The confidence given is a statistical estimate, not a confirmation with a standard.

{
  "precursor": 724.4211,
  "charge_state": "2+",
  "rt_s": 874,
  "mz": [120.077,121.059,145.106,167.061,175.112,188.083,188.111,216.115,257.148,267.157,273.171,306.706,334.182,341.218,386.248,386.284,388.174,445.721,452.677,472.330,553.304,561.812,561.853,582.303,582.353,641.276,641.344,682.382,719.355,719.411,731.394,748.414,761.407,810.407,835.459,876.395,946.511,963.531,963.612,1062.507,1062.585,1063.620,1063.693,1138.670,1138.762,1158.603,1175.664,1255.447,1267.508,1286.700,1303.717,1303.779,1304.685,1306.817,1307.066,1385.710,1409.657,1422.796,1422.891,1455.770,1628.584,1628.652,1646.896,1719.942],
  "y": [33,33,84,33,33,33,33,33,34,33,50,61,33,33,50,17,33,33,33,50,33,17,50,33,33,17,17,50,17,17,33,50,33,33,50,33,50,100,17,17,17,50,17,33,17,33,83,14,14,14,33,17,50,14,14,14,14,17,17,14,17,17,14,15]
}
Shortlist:
1. (itraq4)-QIVQSPTYIVR (secure, 99%)
Formula: C63[13C]3H110N17[15N]O18
Monoisotopic mass: 1446.8316 Da
Error: -2.8 ppm
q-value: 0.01
From protein: Peptidase A1 (COLO4_20668, A0A1R3IXS2)
Location: 87-97
Organism: Corchorus olitorius
Residues whose order the peaks leave open: P6-V10
Fragment annotation:
145.106 tag ion
175.112 y1
257.148 y2-NH3
273.171 b1
341.218 int IVQ
386.248 b2
682.382 b5-H2O
731.394 y6-NH3
748.414 y6
835.459 y7
946.511 y8-NH3
963.531 y8
1062.585 y9
1158.603 y10-NH3
1175.664 y10

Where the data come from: The sample analysed here came from Corchorus olitorius. Experimental condition: run type: fraction series; material: seedling extracellular matrix; extract: CaCl2-extracted cell wall proteins; itraq mix: uninfected control (114), Macrophomina phaseolina infected 24 h (115), 48 h (116), 96 h (117); fraction: SCX fraction 7. Protease: trypsin. Run on TripleTOF 6600.